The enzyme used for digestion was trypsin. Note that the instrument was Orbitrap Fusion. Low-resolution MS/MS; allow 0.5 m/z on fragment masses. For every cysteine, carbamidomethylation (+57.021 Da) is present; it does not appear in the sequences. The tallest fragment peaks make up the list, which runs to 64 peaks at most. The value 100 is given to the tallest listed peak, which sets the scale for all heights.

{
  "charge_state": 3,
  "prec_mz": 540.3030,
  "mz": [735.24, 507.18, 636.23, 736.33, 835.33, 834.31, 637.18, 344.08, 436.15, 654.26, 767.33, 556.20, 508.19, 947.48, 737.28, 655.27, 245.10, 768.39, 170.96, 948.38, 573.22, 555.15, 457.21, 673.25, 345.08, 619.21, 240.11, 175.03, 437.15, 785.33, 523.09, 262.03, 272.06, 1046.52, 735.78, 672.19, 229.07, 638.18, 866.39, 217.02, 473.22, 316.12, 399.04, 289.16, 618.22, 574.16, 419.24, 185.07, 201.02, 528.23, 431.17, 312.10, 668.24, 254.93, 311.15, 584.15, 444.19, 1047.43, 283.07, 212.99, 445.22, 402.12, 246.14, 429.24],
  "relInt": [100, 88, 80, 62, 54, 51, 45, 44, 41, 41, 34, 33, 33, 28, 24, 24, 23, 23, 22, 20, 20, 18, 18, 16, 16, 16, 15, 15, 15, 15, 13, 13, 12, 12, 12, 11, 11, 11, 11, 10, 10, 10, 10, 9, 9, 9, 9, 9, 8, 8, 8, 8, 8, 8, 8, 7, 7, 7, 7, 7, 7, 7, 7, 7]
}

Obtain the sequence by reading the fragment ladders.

The neutral mass calculated from the precursor m/z 540.3030 and charge 3+ is 1617.887 Da.

Starting from water plus a proton (19.018), the y series reads from the C-terminus:
y1 175.03: +156.01 = R
y2 289.16: +114.13 = N
y3 436.15: +146.99 = F
y4 507.18: +71.03 = A
y5 636.23: +129.05 = E
y6 735.24: +99.01 = V
y7 834.31: +99.07 = V
y8 947.48: +113.17 = L/I
y9 1046.52: +99.04 = V
What remains between the final y ion and the whole peptide (MH+)? 572.37 = a gap that this step does not resolve

b ions: N-terminus first, starting mass one proton (1.007):
b? 573.22: +572.21 = a gap that this step does not resolve
b? 785.33: +212.11 = possibly D + P, or L/I + V

So far the sequence reads [gap 572.21]VLVVEAFNR, with masses in place of the unread parts. L is written for L/I.

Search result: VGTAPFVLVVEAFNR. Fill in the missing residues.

572.21 = VGTAPF (calculated 572.296)
Total: 1617.888 Da calculated, 1617.887 Da from the precursor.

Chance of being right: 0.99
Ion assignments: 175.03 is y1+, 240.11 is b3-H2O+, 272.06 is y2-NH3+, 289.16 is y2+, 311.15 is b4-H2O+, 312.10 is b4-NH3+, 436.15 is y3+, 437.15 is y3+ 13C, 507.18 is y4+, 508.19 is y4+ 13C, 555.15 is b6-H2O+, 573.22 is b6+, 574.16 is b6+ 13C, 618.22 is y5-H2O+, 619.21 is y5-NH3+, 636.23 is y5+, 654.26 is b7-H2O+, 735.24 is y6+, 767.33 is b8-H2O+, 785.33 is b8+, 834.31 is y7+, 947.48 is y8+, 948.38 is y8+ 13C, 1046.52 is y9+, 1047.43 is y9+ 13C